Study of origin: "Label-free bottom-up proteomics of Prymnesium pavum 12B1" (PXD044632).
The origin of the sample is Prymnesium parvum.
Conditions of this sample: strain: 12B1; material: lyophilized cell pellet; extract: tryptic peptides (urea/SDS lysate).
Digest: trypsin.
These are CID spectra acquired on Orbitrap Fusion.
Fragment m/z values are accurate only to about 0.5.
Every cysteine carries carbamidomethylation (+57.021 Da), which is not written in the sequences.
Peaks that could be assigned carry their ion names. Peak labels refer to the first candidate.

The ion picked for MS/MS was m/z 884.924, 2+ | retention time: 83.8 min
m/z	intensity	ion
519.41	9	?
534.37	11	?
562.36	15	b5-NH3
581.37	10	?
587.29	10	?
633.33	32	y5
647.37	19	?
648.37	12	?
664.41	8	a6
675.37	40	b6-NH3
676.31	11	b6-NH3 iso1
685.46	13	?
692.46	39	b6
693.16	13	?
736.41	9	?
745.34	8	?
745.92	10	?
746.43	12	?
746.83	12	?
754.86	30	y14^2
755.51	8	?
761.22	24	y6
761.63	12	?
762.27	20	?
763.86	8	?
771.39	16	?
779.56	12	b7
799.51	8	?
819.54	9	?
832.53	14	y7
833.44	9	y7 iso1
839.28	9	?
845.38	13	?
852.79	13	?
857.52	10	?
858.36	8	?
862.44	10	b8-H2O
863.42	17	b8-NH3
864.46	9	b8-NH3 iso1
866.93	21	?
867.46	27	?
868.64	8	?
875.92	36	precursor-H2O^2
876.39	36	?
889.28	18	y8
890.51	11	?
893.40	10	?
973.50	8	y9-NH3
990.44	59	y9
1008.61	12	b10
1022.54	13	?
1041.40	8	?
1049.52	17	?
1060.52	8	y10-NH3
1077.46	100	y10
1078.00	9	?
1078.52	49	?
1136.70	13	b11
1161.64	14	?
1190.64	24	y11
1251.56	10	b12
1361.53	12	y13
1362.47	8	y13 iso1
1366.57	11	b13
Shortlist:
1. LFFGNISTGAQDDQQK | 0.99
Mods: none | Formula: C77H117N21O27 | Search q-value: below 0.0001 | Source protein: AAA+ ATPase domain-containing protein (AB1Y20_008392, A0AB34ITP7) | Location: 614-629 | Organism: Prymnesium parvum | Measured neutral mass: 1767.833 Da | Residues the ladder does not order: L1-F2, G4-N5, Q14-K16